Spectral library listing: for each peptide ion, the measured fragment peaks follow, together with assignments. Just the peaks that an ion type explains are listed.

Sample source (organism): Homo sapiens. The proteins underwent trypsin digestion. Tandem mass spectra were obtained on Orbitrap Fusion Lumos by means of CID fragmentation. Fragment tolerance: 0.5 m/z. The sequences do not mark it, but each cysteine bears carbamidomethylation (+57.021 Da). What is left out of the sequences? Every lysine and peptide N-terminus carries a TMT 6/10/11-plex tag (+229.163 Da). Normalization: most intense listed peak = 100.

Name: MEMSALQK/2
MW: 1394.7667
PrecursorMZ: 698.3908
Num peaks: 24
333.27 20 a1
361.22 39 b1
376.28 62 y1
462.31 18 a2
487.41 20 y2-NH3
490.37 97 b2
504.41 59 y2
593.37 13 a3
617.52 62 y3
621.38 70 b3
680.42 18 a4
688.56 33 y4
689.66 100 precursor-H2O++
708.39 32 b4
761.45 14 b5-H2O
775.59 78 y5
779.48 66 b5
892.56 72 b6
906.66 100 y6
907.52 8 y6 M+1
1017.68 8 y7-H2O
1020.62 68 b7
1021.53 10 b7 M+1
1035.74 89 y7
Match confidence: 0.99

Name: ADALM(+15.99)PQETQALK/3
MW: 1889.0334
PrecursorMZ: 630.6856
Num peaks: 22
376.35 36 y1
377.38 2 y1 M+1
487.03 3 b7++
489.46 35 y2
490.43 2 y2 M+1
551.41 12 b8++
560.50 26 y3
561.51 2 y3 M+1
563.51 8 y8-H2O++
572.43 20 y8++ or a4
600.36 7 b4
601.89 12 b9++
665.89 5 b10++
688.53 8 y4
701.52 100 b11++
747.48 40 b5
748.60 7 b5 M+1
758.07 30 b12++
789.61 7 y5
972.60 2 b7
1101.72 3 b8
1143.71 1 y8
Match confidence: 0.99

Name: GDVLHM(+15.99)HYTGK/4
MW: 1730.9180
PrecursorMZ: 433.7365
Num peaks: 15
136.10 6 imm Y
376.35 11 y1
400.32 14 b8+++
402.30 22 b2
403.33 4 b2 M+1
417.88 100 y5++
501.36 15 b3
502.44 2 b3 M+1
518.43 56 b7++
534.39 26 y3
535.40 3 y3 M+1
550.94 12 y7-H2O++
559.93 17 y7++
614.44 9 b4
615.38 2 b4 M+1
Match confidence: 0.99

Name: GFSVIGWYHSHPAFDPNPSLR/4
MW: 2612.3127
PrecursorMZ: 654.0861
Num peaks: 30
342.36 14 y6++
472.36 22 y4
473.29 8 y4 M+1
521.42 5 b3
557.33 67 y10++
586.39 4 y5
602.42 6 b4-H2O
606.36 20 b14+++
620.42 24 b4
621.44 8 b4 M+1
638.91 14 b9++
644.74 100 b15+++
682.48 4 b10++
683.44 52 y6
684.45 19 y6 M+1
715.01 24 b17+++
733.52 9 b5
734.53 5 b5 M+1
738.23 18 y13++
750.84 24 b11++
790.53 10 b6
791.57 5 b6 M+1
798.49 6 y7
819.35 5 y14++
908.87 9 b14++
912.93 14 y15++
940.93 9 y16++
945.52 17 y8
946.49 11 y8 M+1
965.94 12 b15++
Match confidence: 0.99

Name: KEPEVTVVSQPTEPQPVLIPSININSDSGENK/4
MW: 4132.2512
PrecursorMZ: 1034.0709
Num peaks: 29
376.31 4 y1
490.44 4 y2
621.42 3 b7++
671.13 5 b8++
676.45 4 y4
714.40 4 b9++
763.39 7 y5
769.52 16 b10-H2O++
778.64 27 b10++
802.57 41 y13++
859.15 6 y14++
877.57 5 b12++
942.17 79 b13++
965.56 4 y7
1013.79 9 y17++
1054.69 36 b15++
1079.66 13 y8
1126.21 12 y19++
1152.67 9 b17++
1209.41 27 b18++
1265.90 100 b19++
1306.74 10 y10
1414.53 4 b22++
1556.04 4 b10
1585.88 4 y13-H2O
1586.85 7 y13-NH3
1603.89 51 y13
1604.93 11 y13 M+1
1716.98 4 y14
Match confidence: 0.99

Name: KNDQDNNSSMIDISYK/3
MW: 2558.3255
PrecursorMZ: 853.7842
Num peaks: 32
376.33 24 y1
408.96 72 b3++
472.98 8 b4++
530.61 100 b5++
539.40 39 y2
540.41 10 y2 M+1
587.61 17 b6++ or b1
626.43 85 y3
627.43 35 y3 M+1
644.68 37 b7++
688.18 35 b8++
722.39 22 b9-H2O++ or y4-NH3
731.70 65 b9++
739.56 78 y4
740.60 43 y4 M+1
787.91 19 b10-H2O++
788.56 60 a3
797.30 97 b10++
816.60 14 b3
817.57 7 b3 M+1
836.52 11 y5-H2O
910.94 48 b12++
967.77 94 b13++
1059.61 8 b5
1084.03 13 b15-NH3++ or b15-H2O++
1098.68 15 y7
1185.78 16 y8
1186.77 15 y8 M+1
1272.77 9 y9
1273.72 8 y9 M+1
1500.85 12 y11
1743.95 6 y13
Match confidence: 0.99